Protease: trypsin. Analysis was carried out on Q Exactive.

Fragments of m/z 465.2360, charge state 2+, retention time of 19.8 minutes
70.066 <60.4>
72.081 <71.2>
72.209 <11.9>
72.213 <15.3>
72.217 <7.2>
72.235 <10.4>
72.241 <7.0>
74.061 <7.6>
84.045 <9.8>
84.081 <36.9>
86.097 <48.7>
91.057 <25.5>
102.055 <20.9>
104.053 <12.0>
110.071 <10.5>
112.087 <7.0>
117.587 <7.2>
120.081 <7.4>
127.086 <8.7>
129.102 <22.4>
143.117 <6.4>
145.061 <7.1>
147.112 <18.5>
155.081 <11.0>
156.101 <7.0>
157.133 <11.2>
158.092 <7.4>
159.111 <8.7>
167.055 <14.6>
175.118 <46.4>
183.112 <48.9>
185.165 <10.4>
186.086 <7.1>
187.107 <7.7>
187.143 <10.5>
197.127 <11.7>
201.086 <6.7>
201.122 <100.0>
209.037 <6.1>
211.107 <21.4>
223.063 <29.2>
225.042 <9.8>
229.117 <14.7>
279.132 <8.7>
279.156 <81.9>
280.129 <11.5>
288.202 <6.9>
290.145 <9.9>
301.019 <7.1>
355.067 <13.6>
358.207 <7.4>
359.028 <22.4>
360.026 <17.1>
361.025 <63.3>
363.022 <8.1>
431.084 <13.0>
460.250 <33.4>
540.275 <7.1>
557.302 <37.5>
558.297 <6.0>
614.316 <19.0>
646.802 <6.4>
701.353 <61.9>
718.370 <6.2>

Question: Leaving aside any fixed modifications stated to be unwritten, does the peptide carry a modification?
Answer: No.

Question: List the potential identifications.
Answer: EVSGPGLDR (99%)

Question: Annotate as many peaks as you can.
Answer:
imm(P)	70.07
imm(V)	72.08
imm(E-H2O)	84.05
imm(L/I)	86.10
a1	102.06
imm(R-NH3)	112.09
GP-CO internal	127.09
SG internal	145.06
GP internal	155.08
y1-NH3	158.09
VS-CO internal	159.11
y1	175.12
VS internal	187.11
a2	201.12
b2-H2O	211.11
b2	229.12
y5^2	279.16
y2	290.15
y4	460.25
y5-NH3	540.28
y5	557.30
y7	701.35

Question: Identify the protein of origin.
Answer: ABC transporter, ATP-binding protein NrtD (NITMOv2_1273, A0A0K2G9Q5), residues 72 to 80.

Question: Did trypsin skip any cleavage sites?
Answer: None were missed.

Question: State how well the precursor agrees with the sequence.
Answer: m/z calculated: 465.2380. Resulting error: -4.3 ppm.

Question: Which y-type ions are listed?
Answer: y1, y2, y4, y5 and y7.